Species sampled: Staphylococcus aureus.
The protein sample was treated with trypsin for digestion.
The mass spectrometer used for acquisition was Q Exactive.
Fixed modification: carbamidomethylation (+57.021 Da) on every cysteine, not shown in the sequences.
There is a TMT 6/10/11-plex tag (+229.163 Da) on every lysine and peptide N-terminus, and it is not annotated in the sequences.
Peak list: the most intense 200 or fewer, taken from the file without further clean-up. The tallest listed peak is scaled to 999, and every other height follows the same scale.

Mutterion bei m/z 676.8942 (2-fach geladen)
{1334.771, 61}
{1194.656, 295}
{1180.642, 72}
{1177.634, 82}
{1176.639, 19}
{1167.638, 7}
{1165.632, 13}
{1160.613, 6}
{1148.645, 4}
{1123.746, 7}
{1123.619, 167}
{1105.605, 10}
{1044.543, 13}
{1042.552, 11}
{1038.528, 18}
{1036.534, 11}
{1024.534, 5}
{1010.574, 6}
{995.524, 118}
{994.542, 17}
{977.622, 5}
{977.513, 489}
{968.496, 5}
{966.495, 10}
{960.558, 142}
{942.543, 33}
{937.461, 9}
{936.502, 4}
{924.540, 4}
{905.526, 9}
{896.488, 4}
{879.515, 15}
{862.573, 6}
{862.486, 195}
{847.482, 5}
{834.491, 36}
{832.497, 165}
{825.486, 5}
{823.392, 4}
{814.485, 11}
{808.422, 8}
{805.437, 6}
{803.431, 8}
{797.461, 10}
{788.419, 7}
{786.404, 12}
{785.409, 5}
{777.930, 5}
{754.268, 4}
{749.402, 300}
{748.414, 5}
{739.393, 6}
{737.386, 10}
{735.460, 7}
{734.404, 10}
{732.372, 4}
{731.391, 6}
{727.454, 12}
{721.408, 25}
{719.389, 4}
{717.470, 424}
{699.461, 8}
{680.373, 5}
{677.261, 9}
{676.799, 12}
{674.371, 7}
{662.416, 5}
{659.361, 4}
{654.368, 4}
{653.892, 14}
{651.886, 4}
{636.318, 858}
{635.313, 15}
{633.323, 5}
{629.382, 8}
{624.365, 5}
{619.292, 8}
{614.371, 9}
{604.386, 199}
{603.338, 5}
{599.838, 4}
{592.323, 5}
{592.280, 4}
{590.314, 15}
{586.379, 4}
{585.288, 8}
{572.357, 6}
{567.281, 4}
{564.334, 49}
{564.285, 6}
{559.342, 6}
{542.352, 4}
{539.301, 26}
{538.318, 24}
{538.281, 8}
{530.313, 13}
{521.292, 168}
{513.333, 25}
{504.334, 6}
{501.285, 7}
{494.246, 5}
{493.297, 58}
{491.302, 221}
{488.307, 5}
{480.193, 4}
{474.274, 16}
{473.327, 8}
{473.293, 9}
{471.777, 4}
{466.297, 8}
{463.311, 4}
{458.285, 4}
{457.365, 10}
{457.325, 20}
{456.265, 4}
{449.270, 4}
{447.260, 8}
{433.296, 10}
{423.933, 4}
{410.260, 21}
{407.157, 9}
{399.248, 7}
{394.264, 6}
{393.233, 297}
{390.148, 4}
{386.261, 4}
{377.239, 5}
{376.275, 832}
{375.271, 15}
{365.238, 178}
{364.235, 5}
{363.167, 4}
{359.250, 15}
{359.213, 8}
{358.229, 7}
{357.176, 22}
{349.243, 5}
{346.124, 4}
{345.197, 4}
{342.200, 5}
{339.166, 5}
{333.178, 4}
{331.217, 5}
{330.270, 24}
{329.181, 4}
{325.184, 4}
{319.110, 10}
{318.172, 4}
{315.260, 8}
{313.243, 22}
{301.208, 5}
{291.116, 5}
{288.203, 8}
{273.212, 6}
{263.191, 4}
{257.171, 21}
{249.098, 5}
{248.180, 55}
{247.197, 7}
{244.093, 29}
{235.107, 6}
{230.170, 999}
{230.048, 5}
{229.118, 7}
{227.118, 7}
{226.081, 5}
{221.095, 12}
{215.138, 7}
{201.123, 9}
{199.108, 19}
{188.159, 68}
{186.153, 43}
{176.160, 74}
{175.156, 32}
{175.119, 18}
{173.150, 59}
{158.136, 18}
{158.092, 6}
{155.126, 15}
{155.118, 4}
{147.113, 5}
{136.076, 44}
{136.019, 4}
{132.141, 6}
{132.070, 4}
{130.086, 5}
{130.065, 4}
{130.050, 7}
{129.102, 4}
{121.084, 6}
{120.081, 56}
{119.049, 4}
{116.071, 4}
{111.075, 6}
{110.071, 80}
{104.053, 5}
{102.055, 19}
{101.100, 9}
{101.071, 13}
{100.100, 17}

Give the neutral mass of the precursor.
With 1.00728 as the proton mass, (m/z − 1.00728) × 2 = 1351.774 Da.

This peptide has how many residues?
A total of 7 residues.

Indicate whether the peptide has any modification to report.
No reportable modification.

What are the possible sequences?
YQDLLDK
Confidence: confident, 99%
Other possibilities: none close

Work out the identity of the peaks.
230.17 (whole tag), 636.32 (b3), 376.28 (y1), 977.51 (b6), 717.47 (y4), 749.40 (b4), 393.23 (b1), 491.30 (y2), 604.39 (y3), 862.49 (b5), 365.24 (a1), 521.29 (b2), 832.50 (y5), 960.56 (y6), 493.30 (a2), 136.08 (immonium Y), 834.49 (a5), 942.54 (y6-H2O), 244.09 (int(QD)), 721.41 (a4), 357.18 (int(QDL)), 474.27 (y2-NH3), 359.25 (y1-NH3), 101.07 (immonium Q), 814.49 (y5-H2O), 473.29 (y2-H2O), 201.12 (int(DL-CO)), 619.29 (b3-NH3), 699.46 (y4-H2O), 229.12 (int(DL)), 731.39 (b4-H2O), 342.20 (int(DLL)), 732.37 (b4-NH3), 586.38 (y3-H2O), 471.78 (y6-H2O++)

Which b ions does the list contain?
b1, b2, b3, b4, b5 and b6.

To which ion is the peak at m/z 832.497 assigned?
m/z 832.497: y5, the last 5 residues (DLLDK), charge 1+.

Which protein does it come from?
DNA repair protein RecN (recN, A0A6A8FCN5), residues 155 to 161 (other genes whose proteins hold it: 7).

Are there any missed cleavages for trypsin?
None.